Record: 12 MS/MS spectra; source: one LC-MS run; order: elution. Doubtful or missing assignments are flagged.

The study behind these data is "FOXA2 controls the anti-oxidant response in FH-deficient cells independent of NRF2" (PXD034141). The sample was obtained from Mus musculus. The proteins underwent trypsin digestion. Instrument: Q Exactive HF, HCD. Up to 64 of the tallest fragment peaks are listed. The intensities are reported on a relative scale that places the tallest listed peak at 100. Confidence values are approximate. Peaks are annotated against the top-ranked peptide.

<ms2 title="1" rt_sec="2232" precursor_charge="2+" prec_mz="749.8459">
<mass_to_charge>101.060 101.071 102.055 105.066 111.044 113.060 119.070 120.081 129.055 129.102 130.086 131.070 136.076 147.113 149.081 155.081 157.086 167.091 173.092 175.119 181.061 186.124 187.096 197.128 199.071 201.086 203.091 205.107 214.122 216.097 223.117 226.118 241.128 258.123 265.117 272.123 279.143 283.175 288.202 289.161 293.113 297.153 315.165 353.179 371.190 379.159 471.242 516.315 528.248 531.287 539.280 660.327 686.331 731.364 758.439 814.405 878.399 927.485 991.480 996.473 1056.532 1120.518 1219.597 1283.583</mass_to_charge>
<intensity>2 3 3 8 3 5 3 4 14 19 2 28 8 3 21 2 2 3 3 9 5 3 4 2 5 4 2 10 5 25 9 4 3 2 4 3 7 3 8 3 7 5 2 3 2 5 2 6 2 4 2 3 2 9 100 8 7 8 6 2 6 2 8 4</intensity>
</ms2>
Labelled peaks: 175.12 y1; 289.16 y2; 531.29 y3; 660.33 y4; 731.36 y5; 878.40 y6; 991.48 y7; 1120.52 y8; 1283.58 y9; 216.10 b2; 379.16 b3; 814.41 y6-CH4SO; 927.49 y7-CH4SO; 1056.53 y8-CH4SO; 199.07 b2-NH3; 101.07 imm Q; 102.06 imm E; 136.08 imm Y
Assignment: SQYEIM[Oxidation]AEK[Glutaryl]NR
Confidence: 90%
Alternatives: none in contention

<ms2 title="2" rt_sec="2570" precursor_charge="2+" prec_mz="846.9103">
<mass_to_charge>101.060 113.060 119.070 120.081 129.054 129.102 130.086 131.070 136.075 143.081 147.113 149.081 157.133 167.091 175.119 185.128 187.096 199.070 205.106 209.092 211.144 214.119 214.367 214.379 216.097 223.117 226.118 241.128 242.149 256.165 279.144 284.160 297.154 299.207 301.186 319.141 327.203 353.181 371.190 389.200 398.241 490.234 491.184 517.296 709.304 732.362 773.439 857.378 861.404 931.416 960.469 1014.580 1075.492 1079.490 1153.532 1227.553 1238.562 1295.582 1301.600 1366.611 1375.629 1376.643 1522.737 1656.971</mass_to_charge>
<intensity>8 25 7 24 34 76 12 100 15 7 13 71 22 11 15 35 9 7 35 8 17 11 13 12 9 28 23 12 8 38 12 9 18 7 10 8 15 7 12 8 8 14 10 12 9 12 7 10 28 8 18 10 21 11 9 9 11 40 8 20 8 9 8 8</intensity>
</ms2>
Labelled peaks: 175.12 y1; 490.23 y4; 732.36 y5; 861.40 y6; 960.47 y7; 1075.49 y8; 1238.56 y9; 1295.58 y10; 1366.61 y11; 185.13 b2; 256.17 b3; 327.20 b4; 398.24 b5; 157.13 a2; 299.21 a4; 214.12 internal-AAA; 136.08 imm Y
Assignment: ALAAAGYDVEK[Glutaryl]NNSR
Confidence: 90%
Alternatives: none in contention

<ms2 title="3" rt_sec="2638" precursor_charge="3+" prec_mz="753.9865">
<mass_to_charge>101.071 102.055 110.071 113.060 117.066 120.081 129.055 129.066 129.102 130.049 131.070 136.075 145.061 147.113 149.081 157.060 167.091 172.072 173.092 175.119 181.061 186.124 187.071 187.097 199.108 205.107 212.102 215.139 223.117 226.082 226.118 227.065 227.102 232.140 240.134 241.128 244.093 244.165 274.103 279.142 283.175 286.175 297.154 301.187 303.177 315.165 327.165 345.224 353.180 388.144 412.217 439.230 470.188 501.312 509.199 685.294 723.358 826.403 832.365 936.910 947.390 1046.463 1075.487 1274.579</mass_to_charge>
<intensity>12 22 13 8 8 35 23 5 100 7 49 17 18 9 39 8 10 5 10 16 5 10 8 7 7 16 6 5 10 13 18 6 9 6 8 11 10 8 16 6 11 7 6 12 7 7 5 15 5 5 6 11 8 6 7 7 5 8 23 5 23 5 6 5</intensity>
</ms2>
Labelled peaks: 175.12 y1; 439.23 y3; 685.29 y5; 832.37 y6; 947.39 y7; 1075.49 y8; 1274.58 y10; 936.91 y15 2+; 145.06 b2; 274.10 b3; 388.14 b4; 117.07 a2; 470.19 internal-ENPE; 101.07 imm Q; 102.06 imm E; 120.08 imm F; 136.08 imm Y
Assignment: SGENPEQDEAQKN[Deamidated]FMDTYR
Confidence: 99%
Alternatives: none in contention

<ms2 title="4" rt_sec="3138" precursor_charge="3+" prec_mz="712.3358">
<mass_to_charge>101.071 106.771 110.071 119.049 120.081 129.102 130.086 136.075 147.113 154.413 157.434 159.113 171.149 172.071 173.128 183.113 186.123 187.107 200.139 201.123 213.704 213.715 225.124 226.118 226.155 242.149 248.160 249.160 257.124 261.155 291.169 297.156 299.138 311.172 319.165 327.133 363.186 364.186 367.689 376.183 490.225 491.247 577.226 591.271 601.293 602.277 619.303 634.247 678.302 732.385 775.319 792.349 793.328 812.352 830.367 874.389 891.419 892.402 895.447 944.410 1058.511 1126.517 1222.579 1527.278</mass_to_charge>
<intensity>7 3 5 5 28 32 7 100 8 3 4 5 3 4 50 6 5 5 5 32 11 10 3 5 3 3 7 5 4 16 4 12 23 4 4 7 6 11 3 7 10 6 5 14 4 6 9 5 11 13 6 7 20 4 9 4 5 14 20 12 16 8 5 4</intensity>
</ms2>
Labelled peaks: 147.11 y1; 261.16 y3; 376.18 y4; 490.23 y6; 591.27 y7; 678.30 y8; 793.33 y9; 892.40 y10; 201.12 b2; 577.23 b6; 634.25 b7; 830.37 b9; 944.41 b10; 129.10 y1-H2O; 130.09 y1-NH3; 186.12 y2-H2O; 187.11 y2-NH3; 775.32 y9-H2O; 874.39 y10-H2O; 183.11 b2-H2O; 812.35 b9-H2O; 1126.52 b12-H2O; 173.13 a2; 311.17 internal-PVN
Assignment: LSGDGM[Oxidation]GPVNISVVN[Deamidated]STGGN[Deamidated]GGK
Confidence: 95%
Alternatives: none in contention

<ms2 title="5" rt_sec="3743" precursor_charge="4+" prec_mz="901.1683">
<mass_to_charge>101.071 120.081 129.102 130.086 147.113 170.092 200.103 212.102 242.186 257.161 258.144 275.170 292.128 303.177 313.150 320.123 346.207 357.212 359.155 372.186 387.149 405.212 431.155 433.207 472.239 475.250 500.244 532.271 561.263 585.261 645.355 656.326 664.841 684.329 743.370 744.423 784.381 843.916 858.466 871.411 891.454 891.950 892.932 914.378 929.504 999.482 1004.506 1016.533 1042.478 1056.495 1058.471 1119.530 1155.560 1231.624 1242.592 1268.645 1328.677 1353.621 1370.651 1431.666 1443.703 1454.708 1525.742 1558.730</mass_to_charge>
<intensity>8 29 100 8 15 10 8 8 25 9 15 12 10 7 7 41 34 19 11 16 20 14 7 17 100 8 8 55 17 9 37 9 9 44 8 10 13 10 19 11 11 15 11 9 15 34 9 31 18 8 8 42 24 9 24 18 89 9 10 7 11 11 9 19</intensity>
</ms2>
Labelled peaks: 303.18 y2; 561.26 y4; 999.48 y8; 500.24 y8 2+; 1042.48 y17 2+; 387.15 b4; 1058.47 b18 2+; 359.16 a4; 101.07 imm Q; 120.08 imm F
Assignment: ADAQ[Deamidated]QN[Deamidated]KFNKDQQSAFYEILNM[Oxidation]PNLNEEQR
Confidence: 10%
Alternatives: ADAQ[Deamidated]QNKFN[Deamidated]KDQQSAFYEILNM[Oxidation]PNLNEEQR - 10%; ADAQ[Deamidated]QNKFNKDQQ[Deamidated]SAFYEILNM[Oxidation]PNLNEEQR - 5%; ADAQ[Deamidated]QNKFNKDQ[Deamidated]QSAFYEILNM[Oxidation]PNLNEEQR - 5%; none of these - 70%
The site of the modification is ambiguous.

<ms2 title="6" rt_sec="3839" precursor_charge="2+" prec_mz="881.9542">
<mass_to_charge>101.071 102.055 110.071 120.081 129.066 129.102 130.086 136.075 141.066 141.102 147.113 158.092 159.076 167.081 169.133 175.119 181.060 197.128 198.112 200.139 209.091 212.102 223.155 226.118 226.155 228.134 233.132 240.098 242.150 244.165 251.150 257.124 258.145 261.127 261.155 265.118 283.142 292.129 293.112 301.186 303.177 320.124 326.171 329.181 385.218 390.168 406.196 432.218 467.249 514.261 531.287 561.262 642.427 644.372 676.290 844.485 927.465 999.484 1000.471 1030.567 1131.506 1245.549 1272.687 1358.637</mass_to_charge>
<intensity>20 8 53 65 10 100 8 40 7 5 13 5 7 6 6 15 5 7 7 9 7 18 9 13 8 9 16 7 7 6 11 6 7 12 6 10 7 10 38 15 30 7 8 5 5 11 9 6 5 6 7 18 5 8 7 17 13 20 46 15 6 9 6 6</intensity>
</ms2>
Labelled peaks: 147.11 y1; 531.29 y4; 644.37 y5; 844.49 y7; 1030.57 y8; 1272.69 y9; 261.13 b2; 390.17 b3; 129.10 y1-H2O; 130.09 y1-NH3; 258.15 y2-NH3; 385.22 y3-H2O; 514.26 y4-NH3; 197.13 b2-CH4SO; 326.17 b3-CH4SO; 233.13 a2; 101.07 imm Q; 102.06 imm E
Assignment: M[Oxidation]LETK[Glutaryl]WSLLQQQK
Confidence: 40%
Alternatives: none of these - 60%

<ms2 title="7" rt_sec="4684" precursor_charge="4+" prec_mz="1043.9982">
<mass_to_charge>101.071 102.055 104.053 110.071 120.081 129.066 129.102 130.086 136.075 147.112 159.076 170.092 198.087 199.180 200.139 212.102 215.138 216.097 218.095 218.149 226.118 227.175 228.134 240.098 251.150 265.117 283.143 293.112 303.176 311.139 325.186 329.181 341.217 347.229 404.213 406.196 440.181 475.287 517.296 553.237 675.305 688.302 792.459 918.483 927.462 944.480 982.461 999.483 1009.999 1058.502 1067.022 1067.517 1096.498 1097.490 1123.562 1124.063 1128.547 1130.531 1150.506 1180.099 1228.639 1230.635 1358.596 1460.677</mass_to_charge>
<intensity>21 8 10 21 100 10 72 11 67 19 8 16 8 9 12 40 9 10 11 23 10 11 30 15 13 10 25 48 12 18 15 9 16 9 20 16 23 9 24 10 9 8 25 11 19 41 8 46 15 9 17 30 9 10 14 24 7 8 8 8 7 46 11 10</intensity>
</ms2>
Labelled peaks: 147.11 y1; 347.23 y3; 475.29 y4; 792.46 y7; 944.48 y16 2+; 1010.00 y17 2+; 1067.02 y18 2+; 1123.56 y19 2+; 1180.10 y20 2+; 129.10 y1-H2O; 130.09 y1-NH3; 1058.50 y18-NH3 2+; 159.08 a2; 325.19 internal-PNL; 329.18 internal-IQS; 341.22 internal-ILN; 406.20 internal-YEI; 440.18 internal-FYE; 101.07 imm Q; 102.06 imm E; 104.05 imm M; 120.08 imm F; 136.08 imm Y; 1067.52 y18 2+ isotope; 1124.06 y19 2+ isotope
Assignment: ADNNFNKEQQNAFYEILNMPNLNEEQRN[Deamidated]GFIQSLK with an M+1 precursor
Confidence: 20%
Alternatives: ADNNFNKEQQN[Deamidated]AFYEILNMPNLNEEQRN[Deamidated]GFIQSLK - 15%; ADNN[Deamidated]FNKEQQNAFYEILNMPNLNEEQRN[Deamidated]GFIQSLK - 10%; ADNNFN[Deamidated]KEQQNAFYEILNMPNLNEEQRN[Deamidated]GFIQSLK - 10%; none of these - 45%

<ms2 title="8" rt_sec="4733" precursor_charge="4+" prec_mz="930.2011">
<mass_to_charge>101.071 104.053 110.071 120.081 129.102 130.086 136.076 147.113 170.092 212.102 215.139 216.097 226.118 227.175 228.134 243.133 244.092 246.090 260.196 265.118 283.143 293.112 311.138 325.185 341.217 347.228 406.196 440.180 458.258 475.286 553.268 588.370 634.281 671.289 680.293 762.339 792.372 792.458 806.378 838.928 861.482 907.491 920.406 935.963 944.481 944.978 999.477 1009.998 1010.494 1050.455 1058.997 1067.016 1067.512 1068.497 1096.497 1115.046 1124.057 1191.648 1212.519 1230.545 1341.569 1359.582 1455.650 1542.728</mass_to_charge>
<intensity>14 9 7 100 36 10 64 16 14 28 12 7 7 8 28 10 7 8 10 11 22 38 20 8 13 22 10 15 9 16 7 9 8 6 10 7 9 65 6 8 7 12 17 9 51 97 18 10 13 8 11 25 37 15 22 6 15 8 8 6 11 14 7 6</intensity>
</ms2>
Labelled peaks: 147.11 y1; 260.20 y2; 347.23 y3; 475.29 y4; 588.37 y5; 792.46 y7; 907.49 y8; 1191.65 y10; 838.93 y14 2+; 944.48 y16 2+; 1010.00 y17 2+; 1067.02 y18 2+; 634.28 b5; 762.34 b6; 920.41 b8; 1230.55 b10; 1359.58 b11; 680.29 b11 2+; 129.10 y1-H2O; 130.09 y1-NH3; 458.26 y4-NH3; 935.96 y16-NH3 2+; 1115.05 y19-NH3 2+; 1050.46 b9-NH3; 1212.52 b10-H2O; 1341.57 b11-H2O; 671.29 b11-H2O 2+; 1455.65 b12-NH3; 212.10 internal-PN; 215.14 internal-EI-CO; 216.10 internal-QS; 227.18 internal-IL; 228.13 internal-LN; 243.13 internal-EI; 244.09 internal-DQ; 246.09 internal-NM; 265.12 internal-YE-CO; 283.14 internal-FY-CO; 293.11 internal-YE; 311.14 internal-FY; 325.19 internal-PNL; 341.22 internal-ILN; 406.20 internal-YEI; 440.18 internal-FYE; 553.27 internal-FYEI; 101.07 imm Q; 104.05 imm M; 120.08 imm F; 136.08 imm Y; 944.98 y16 2+ isotope; 1010.49 y17 2+ isotope; 1067.51 y18 2+ isotope
Assignment: FN[Deamidated]KDQQSAFYEILNMPNLNEEQRN[Deamidated]GFIQSLK
Confidence: 70%
Alternatives: FNKDQ[Deamidated]QSAFYEILNMPNLNEEQRN[Deamidated]GFIQSLK - 20%
The site of the modification is ambiguous.

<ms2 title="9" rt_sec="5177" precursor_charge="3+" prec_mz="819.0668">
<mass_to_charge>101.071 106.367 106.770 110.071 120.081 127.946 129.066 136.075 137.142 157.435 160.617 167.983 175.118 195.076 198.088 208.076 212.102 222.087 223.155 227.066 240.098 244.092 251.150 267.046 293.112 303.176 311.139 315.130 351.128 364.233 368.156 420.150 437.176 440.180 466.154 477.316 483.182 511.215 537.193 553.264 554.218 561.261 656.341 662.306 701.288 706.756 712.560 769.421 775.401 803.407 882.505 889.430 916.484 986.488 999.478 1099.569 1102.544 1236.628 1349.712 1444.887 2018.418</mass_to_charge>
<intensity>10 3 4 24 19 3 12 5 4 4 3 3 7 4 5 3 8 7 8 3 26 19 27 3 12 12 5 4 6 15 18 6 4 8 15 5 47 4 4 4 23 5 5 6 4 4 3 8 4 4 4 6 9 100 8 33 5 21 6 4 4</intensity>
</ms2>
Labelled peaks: 175.12 y1; 303.18 y2; 561.26 y4; 662.31 y5; 889.43 y7; 986.49 y8; 1099.57 y9; 1236.63 y10; 1349.71 y11; 483.18 b4; 554.22 b5; 701.29 b6; 240.10 b2-H2O; 368.16 b3-H2O; 466.15 b4-NH3; 537.19 b5-NH3; 212.10 internal-PN; 223.16 internal-LH-CO; 251.15 internal-LH; 293.11 internal-YE; 311.14 internal-FY; 364.23 internal-ILH; 440.18 internal-FYE; 477.32 internal-ILHL; 511.22 internal-AFYE; 553.26 internal-FYEI; 101.07 imm Q; 110.07 imm H; 120.08 imm F; 136.08 imm Y
Assignment: EQQN[Ammonia-loss]AFYEILHLPNLTEEQR
Confidence: 50%
Alternatives: EQQ[Ammonia-loss]NAFYEILHLPNLTEEQR - 20%; none of these - 30%
The site of the modification is ambiguous.

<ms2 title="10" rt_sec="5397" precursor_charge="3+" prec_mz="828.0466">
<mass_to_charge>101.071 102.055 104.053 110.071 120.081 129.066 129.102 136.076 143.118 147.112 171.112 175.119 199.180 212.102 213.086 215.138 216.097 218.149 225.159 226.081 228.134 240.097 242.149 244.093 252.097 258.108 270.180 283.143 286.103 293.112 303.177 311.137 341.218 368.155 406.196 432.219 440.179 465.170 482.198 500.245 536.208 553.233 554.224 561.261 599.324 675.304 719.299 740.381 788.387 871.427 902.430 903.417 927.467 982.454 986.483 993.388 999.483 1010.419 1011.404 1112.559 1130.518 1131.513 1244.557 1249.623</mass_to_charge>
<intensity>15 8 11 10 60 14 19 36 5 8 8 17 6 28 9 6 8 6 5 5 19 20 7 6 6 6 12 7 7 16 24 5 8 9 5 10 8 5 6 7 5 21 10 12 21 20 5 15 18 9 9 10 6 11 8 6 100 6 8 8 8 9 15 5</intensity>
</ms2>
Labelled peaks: 175.12 y1; 303.18 y2; 432.22 y3; 561.26 y4; 675.30 y5; 788.39 y6; 902.43 y7; 999.48 y8; 500.25 y8 2+; 1130.52 y9; 258.11 b2; 1010.42 b8; 982.45 y8-NH3; 240.10 b2-H2O; 368.16 b3-H2O; 482.20 b4-H2O; 553.23 b5-H2O; 554.22 b5-NH3; 993.39 b8-NH3; 102.06 a1; 212.10 internal-PN; 216.10 internal-NE-CO; 226.08 internal-NE-H2O; 228.13 internal-NL; 244.09 internal-NE; 283.14 internal-FY-CO; 293.11 internal-YE; 311.14 internal-FY; 406.20 internal-YEI; 440.18 internal-FYE; 101.07 imm Q; 104.05 imm M; 120.08 imm F; 136.08 imm Y; 1131.51 y9 isotope
Assignment: EQQNAFYEILN[Deamidated]MPNLNEEQR with an M+1 precursor
Confidence: 70%
Alternatives: EQQ[Deamidated]NAFYEILNMPNLNEEQR with an M+1 precursor - 10%; none of these - 20%

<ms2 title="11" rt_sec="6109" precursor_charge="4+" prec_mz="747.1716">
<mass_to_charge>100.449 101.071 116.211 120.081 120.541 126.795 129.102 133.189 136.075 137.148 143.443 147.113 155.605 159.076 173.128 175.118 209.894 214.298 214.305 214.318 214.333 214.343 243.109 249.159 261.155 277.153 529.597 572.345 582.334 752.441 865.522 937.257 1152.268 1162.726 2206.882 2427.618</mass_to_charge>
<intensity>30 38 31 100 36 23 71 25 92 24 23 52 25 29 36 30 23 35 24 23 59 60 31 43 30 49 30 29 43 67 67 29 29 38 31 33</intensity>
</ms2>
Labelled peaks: 147.11 y1; 582.33 y5; 752.44 y7; 865.52 y8; 1162.73 y11; 277.15 b2; 129.10 y1-H2O; 249.16 a2; 101.07 imm Q; 120.08 imm F; 136.08 imm Y
Assignment: LYFLNQLGDLSLSAAQSALLLGIGLQHK with an M+2 precursor
Confidence: 55%
Alternatives: none of these - 45%

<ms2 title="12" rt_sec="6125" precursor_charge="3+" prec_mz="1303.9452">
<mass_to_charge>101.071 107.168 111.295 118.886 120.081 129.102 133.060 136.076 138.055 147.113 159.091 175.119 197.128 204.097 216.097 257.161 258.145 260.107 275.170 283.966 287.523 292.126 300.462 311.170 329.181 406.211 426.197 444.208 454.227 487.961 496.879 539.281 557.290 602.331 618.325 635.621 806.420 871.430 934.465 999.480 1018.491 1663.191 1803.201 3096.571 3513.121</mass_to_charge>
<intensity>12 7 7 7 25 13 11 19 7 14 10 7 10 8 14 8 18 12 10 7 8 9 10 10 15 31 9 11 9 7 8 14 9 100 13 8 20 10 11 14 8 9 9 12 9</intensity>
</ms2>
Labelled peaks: 147.11 y1; 275.17 y2; 406.21 y3; 602.33 y5; 806.42 y7; 329.18 b3; 557.29 b5; 129.10 y1-H2O; 257.16 y2-H2O; 258.15 y2-NH3; 311.17 b3-H2O; 539.28 b5-H2O; 197.13 internal-PV; 216.10 internal-SQ; 260.11 internal-MQ; 444.21 internal-SQID; 454.23 internal-PEGLG; 101.07 imm Q; 120.08 imm F; 136.08 imm Y
Assignment: ISQIDLFTEPEGLGLLNSYFDDTEEM[Oxidation]QGFPVMQK with an M+2 precursor
Confidence: 45%
Alternatives: ISQIDLFTEPEGLGLLN[Deamidated]SYFDDTEEM[Oxidation]QGFPVMQK with an M+1 precursor - 15%; none of these - 40%
Deamidation and a 13C precursor both add about 1 Da.